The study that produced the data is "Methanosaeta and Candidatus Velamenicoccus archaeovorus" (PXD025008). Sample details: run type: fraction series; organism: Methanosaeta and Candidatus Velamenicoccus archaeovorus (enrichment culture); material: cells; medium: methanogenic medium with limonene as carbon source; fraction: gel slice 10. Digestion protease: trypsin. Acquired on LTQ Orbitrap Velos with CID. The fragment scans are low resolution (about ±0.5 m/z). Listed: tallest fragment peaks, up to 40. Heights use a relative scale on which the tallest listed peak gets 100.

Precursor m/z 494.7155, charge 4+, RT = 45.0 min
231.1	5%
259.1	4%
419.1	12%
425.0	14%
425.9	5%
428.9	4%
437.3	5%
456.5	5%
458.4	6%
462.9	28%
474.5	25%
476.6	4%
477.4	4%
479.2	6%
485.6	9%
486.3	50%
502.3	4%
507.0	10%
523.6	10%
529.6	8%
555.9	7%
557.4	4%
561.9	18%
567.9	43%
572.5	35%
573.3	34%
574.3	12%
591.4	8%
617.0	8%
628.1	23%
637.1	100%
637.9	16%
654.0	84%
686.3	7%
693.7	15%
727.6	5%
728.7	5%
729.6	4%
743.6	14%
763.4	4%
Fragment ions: 637.1 = y9^2 or y4, 486.3 = y11^3, 567.9 = y13^3, 572.5 = y8^2, 462.9 = y10^3, 693.7 = y10^2, 425.0 = y9^3, 507.0 = y7^2, 617.0 = y14^3, 591.4 = b5, 686.3 = b6-H2O, 259.1 = b2-NH3
Best hit: QFDEAIEMTHHM[Oxidation]WER, possible, 55%; else QFDEAIEM[Oxidation]THHMWER, possible, 40%
Positional isomers that this scan does not fully resolve.
Measured neutral mass: 1974.833 Da